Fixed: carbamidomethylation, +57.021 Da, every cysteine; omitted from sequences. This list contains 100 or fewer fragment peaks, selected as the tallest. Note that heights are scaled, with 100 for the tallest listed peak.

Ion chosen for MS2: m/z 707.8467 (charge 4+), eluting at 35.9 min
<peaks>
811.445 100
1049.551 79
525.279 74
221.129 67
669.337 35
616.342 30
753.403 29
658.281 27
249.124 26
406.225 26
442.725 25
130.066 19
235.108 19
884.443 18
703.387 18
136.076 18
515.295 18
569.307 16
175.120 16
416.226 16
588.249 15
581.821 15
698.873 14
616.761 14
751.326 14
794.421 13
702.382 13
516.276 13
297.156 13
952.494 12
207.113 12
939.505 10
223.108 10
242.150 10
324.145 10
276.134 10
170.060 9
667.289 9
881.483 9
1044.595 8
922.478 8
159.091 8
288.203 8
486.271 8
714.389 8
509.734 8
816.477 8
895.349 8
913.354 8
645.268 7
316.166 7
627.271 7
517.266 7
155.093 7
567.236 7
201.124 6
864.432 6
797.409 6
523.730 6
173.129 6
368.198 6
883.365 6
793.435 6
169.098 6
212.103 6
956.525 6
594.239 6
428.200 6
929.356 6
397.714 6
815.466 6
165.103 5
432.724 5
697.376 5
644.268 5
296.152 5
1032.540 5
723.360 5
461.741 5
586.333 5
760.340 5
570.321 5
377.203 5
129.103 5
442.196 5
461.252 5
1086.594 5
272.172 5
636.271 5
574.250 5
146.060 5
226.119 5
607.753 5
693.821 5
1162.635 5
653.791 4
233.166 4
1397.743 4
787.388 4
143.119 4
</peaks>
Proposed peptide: TFLSHHCYEGTVSFLPAQHTVGSPR (99%)
Modified residues: only the fixed ones | Chemical formula: C126H186N36O37S | Theoretical neutral mass: 2827.3500 Da | Bonds covered: 18 of 24 | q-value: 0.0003 | Taxon: Homo sapiens | Neutral mass: 2827.358 Da
Peak identities:
- 175.12: y1 +R
- 272.17: y2 +P
- 416.23: y4 +GS
- 515.30: y5 +V
- 616.34: y6 +T
- 753.40: y7 +H
- 377.20: y7++
- 952.49: y9 +AQ
- 1049.55: y10 +P
- 525.28: y10++
- 1162.64: y11 +L
- 581.82: y11++
- 698.87: y13++ +SF
- 249.12: b2 +TF
- 723.36: b6
- 442.20: b7++ +C
- 523.73: b8++ +Y
- 588.25: b9++ +E
- 616.76: b10++ +G
- 667.29: b11++ +T
- 760.34: b13++ +VS
- 368.20: y7-H2O++
- 864.43: y8-NH3
- 432.72: y8-NH3++
- 516.28: y10-H2O++
- 607.75: b10-H2O++
- 658.28: b11-H2O++
- 751.33: b13-H2O++
- 221.13: a2
- 169.10: internal-PA
- 173.13: internal-LS-CO
- 201.12: internal-LS
- 207.11: internal-SF-CO
- 235.11: internal-SF
- 297.16: internal-PAQ
- 136.08: imm Y

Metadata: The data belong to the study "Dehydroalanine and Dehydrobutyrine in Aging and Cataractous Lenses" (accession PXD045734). The sample was taken from Homo sapiens. Experimental condition: material: lens fiber cells; extract: urea-insoluble fraction. Digest: trypsin. Acquisition details: instrument Q Exactive, fragmentation HCD.